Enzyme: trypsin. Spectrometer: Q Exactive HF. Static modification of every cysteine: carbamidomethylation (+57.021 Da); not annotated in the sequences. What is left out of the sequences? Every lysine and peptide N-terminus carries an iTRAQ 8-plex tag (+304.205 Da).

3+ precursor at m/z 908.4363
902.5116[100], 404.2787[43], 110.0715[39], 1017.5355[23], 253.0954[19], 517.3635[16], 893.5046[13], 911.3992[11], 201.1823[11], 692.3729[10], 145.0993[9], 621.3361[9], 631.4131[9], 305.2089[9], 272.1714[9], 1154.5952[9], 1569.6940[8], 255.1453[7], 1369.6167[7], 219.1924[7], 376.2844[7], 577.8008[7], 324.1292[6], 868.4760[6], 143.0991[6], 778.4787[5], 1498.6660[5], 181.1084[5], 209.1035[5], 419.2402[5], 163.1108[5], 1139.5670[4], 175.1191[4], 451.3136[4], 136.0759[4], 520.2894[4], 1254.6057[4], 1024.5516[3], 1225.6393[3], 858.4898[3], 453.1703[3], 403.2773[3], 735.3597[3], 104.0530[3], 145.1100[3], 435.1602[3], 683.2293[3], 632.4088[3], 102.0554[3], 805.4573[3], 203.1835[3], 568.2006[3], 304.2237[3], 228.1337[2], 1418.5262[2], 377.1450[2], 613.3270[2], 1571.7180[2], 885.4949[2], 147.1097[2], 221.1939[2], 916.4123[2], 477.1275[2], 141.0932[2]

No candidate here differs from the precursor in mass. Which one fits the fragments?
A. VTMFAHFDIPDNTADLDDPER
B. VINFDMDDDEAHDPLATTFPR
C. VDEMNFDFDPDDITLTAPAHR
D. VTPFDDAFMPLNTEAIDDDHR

B, which is VINFDMDDDEAHDPLATTFPR.

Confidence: secure
Peak annotations: 102.0554 E immonium, 104.0530 M immonium, 110.0715 H immonium, 175.1191 y1+, 181.1084 internal-AH-CO, 209.1035 internal-AH, 228.1337 internal-IN, 253.0954 internal-HD, 255.1453 y2-NH3+, 272.1714 y2+, 324.1292 internal-AHD, 376.2844 a1+, 377.1450 internal-NFD, 404.2787 b1+, 419.2402 y3+, 453.1703 internal-DEAH, 477.1275 internal-DMDD, 517.3635 b2+, 520.2894 y4+, 577.8008 y10++, 613.3270 y11++, 621.3361 y5+, 631.4131 b3+, 692.3729 y6+, 735.3597 y13++, 778.4787 b4+, 805.4573 y7+, 885.4949 y8-NH3+, 893.5046 b5+, 902.5116 y8+, 911.3992 b13++, 1017.5355 y9+, 1024.5516 b6+, 1139.5670 b7+, 1154.5952 y10+, 1225.6393 y11+, 1254.6057 b8+, 1369.6167 b9+, 1498.6660 b10+, 1569.6940 b11+